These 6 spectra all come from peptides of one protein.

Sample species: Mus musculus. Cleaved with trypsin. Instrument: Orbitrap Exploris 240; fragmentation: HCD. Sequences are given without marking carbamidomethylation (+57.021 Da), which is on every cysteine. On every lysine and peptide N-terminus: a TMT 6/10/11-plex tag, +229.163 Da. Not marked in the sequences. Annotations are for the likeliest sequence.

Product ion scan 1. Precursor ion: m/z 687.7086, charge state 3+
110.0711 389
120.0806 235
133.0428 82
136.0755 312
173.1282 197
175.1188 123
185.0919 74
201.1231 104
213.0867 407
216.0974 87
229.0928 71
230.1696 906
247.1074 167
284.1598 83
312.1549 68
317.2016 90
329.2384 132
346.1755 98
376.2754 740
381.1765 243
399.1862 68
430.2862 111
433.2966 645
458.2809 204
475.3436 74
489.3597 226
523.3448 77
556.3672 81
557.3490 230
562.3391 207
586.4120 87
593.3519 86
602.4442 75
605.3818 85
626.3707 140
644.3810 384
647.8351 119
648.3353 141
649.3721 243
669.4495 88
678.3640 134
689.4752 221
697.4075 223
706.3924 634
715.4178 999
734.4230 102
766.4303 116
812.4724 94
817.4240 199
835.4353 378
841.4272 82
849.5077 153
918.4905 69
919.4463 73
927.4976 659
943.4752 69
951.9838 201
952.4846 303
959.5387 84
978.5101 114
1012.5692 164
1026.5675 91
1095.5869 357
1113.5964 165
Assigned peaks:
376.2754,y1 +K
433.2966,y2 +G
562.3391,y3 +E
649.3721,y4 +S
706.3924,y5 +G
835.4353,y6 +E
329.2384,b1 +V
458.2809,b2 +E
557.3490,b3 +V
644.3810,b4 +S
715.4178,b5 +A
812.4724,b6 +P
927.4976,b7 +D
1026.5675,b8 +V
1113.5964,b9 +S
817.4240,y6-H2O
626.3707,b4-H2O
697.4075,b5-H2O
1095.5869,b9-H2O
430.2862,a2
173.1282,internal SI-CO
185.0919,internal PD-CO
201.1231,internal SI
213.0867,internal PD
312.1549,internal PDV
399.1862,internal PDVS
230.1696,intact tag
Proposed peptide: VEVSAPDVSIEGSEGK [99%]

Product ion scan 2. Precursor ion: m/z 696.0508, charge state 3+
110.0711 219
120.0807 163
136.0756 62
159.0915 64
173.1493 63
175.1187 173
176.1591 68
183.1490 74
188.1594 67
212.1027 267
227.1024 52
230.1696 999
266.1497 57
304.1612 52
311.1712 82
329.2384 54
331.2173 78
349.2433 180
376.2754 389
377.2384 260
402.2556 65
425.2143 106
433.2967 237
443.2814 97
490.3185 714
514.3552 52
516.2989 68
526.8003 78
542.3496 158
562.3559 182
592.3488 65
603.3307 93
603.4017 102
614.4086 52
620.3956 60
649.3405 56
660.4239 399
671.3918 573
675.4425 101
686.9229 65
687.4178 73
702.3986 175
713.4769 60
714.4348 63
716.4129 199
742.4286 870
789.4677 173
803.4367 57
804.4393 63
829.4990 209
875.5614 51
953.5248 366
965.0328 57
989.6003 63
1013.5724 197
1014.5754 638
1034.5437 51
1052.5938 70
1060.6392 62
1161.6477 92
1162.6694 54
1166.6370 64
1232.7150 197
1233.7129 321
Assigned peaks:
376.2754,y1 +K
433.2967,y2 +G
490.3185,y3 +G
603.4017,y4 +L
660.4239,y5 +G
789.4677,y6 +E
1034.5437,y8 +NM
329.2384,b1 +V
443.2814,b2 +N
542.3496,b3 +V
671.3918,b4 +E
742.4286,b5 +A
953.5248,b7 +PN
1052.5938,b8 +V
1166.6370,b9 +N
514.3552,a3
714.4348,a5
311.1712,internal PNV
425.2143,internal PNVN
230.1696,intact tag
Proposed peptide: VNVEAPNVNMEGLGGK [99%]

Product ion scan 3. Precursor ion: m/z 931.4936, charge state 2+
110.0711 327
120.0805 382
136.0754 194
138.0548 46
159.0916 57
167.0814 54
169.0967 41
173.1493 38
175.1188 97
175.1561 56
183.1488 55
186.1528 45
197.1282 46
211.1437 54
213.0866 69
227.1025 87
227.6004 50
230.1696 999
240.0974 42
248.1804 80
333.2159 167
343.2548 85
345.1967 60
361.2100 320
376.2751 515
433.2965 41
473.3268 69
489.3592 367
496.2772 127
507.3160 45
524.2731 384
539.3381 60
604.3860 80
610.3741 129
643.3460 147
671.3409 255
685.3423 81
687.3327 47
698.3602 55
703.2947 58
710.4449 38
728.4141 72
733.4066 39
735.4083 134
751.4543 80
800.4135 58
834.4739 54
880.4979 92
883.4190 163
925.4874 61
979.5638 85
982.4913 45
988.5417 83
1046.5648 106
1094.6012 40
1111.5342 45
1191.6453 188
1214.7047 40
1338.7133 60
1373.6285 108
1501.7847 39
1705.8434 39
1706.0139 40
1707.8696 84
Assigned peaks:
376.2751,y1 +K
489.3592,y2 +I
604.3860,y3 +D
751.4543,y4 +F
880.4979,y5 +E
979.5638,y6 +V
1094.6012,y7 +D
1191.6453,y8 +P
1338.7133,y9 +F
1501.7847,y10 +Y
361.2100,b1 +M
524.2731,b2 +Y
671.3409,b3 +F
883.4190,b5 +PD
982.4913,b6 +V
1111.5342,b7 +E
1373.6285,b9 +FD
333.2159,a1
496.2772,a2
643.3460,a3
213.0866,internal PD
703.2947,internal PDVEFD
120.0805,Imm-F
136.0754,Imm-Y
230.1696,intact tag
Proposed peptide: MYFPDVEFDIK [99%]

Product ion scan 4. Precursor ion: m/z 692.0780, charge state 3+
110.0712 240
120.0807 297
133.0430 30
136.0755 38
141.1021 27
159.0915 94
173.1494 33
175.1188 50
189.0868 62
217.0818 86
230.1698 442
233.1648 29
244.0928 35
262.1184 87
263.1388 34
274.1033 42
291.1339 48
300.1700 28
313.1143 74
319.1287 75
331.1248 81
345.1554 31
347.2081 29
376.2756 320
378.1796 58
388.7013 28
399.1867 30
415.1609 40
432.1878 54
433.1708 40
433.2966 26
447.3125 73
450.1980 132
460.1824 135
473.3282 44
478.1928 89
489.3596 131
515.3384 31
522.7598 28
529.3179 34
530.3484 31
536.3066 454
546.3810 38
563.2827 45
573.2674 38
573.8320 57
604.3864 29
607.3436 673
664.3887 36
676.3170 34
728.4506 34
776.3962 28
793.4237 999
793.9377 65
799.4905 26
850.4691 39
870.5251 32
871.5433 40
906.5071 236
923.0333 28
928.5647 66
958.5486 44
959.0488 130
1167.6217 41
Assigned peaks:
376.2756,y1 +K
489.3596,y2 +I
604.3864,y3 +D
871.5433,y6 +PGI
928.5647,y7 +G
676.3170,b4
573.8320,b6(2+) +LK
230.1698,intact tag
Proposed peptide: MEGELKGPGIDIK [99%]

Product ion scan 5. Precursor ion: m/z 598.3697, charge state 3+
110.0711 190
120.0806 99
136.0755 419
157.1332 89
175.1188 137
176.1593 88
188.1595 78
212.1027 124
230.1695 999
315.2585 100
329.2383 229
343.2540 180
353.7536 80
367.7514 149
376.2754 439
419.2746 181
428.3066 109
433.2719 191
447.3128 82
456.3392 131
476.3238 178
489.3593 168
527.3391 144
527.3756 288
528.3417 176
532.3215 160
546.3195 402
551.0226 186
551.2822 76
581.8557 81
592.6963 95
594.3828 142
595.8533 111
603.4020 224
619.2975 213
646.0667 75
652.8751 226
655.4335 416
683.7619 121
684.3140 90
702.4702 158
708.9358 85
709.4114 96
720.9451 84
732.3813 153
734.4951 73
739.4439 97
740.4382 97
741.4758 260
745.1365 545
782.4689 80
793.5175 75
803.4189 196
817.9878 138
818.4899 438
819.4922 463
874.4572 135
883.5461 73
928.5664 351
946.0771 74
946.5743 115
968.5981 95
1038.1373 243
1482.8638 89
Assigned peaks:
376.2754,y1 +K
489.3593,y2 +I
603.4020,y3 +N
702.4702,y4 +V
928.5664,y6 +PE
708.9358,y8(2+) +KM
734.4951,b2 +FK
367.7514,b2(2+)
433.2719,b3(2+) +M
546.3195,b5(2+) +PE
595.8533,b6(2+) +V
652.8751,b7(2+) +N
709.4114,b8(2+) +I
592.6963,precursor-NH3(3+)
120.0806,Imm-F
230.1695,intact tag
Proposed peptide: FKMPEVNIK [99%]

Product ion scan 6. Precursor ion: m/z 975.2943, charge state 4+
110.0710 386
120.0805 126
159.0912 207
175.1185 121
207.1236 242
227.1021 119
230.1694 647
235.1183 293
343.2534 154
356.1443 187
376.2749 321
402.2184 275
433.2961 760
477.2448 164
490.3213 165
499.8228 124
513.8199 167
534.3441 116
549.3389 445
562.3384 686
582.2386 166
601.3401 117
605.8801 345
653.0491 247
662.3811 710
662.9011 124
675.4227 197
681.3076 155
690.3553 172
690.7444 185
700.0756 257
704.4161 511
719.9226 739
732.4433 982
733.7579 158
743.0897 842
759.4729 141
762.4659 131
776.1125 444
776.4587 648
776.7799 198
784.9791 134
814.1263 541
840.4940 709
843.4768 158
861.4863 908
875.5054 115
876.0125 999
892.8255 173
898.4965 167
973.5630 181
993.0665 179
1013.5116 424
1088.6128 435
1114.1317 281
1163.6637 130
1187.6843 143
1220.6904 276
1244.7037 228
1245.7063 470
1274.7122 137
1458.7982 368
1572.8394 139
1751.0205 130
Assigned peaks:
376.2749,y1 +K
433.2961,y2 +G
562.3384,y3 +E
675.4227,y4 +L
732.4433,y5 +G
861.4863,y6 +E
1088.6128,y8 +NI
1187.6843,y9 +V
1274.7122,y10 +S
1458.7982,y12 +PS
1572.8394,y13 +N
402.2184,b2 +GD
759.4729,b3 +K
513.8199,b6(2+) +PGL
549.3389,b7(2+) +A
605.8801,b8(2+) +I
662.9011,b10(2+) +GG
719.9226,b11(2+) +N
776.4587,b12(2+) +I
840.4940,b13(2+) +Q
1751.0205,b14 +A
876.0125,b14(2+)
993.0665,b16(2+) +PH
662.3811,b16(3+)
700.0756,b17(3+) +L
1114.1317,b18(2+) +E
743.0897,b18(3+)
1163.6637,b19(2+) +V
776.1125,b19(3+)
1220.6904,b20(2+) +N
814.1263,b20(3+)
843.4768,y6-H2O
207.1236,internal PH-CO
235.1183,internal PH
477.2448,internal PHLE
690.3553,internal PHLEVN
110.0710,Imm-H
230.1694,intact tag
Proposed peptide: GDKPGLAIGGNIQAPHLEVNPSSVNIEGLEGK [99%]

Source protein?
AHNAK nucleoprotein (Ahnak, E9Q616).